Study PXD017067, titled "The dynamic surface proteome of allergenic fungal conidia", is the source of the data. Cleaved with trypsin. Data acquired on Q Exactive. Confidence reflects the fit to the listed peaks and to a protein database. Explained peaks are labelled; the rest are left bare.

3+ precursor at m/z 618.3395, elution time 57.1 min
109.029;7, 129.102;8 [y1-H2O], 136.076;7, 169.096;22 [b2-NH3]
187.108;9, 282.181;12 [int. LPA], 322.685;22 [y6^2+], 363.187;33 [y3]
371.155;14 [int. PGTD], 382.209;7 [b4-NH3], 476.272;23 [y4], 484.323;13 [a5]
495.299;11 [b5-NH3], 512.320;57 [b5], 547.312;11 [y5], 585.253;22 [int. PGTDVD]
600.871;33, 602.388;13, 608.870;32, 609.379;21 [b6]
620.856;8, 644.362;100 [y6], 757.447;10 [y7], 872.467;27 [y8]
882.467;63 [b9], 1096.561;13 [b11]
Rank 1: KGVNLPGTDVDLPALSEK
Confidence in the match: 99%
Mods: none
Molecular formula: C81H137N21O28
Calculated monoisotopic mass: 1851.9942 Da
Mass error: +1.3 ppm
Intensity explained: 82%
Bond coverage: 9 of 17
Neutral mass: 1851.997 Da
Residues whose order the peaks leave open: K1-L5, G7-D9, S16-K18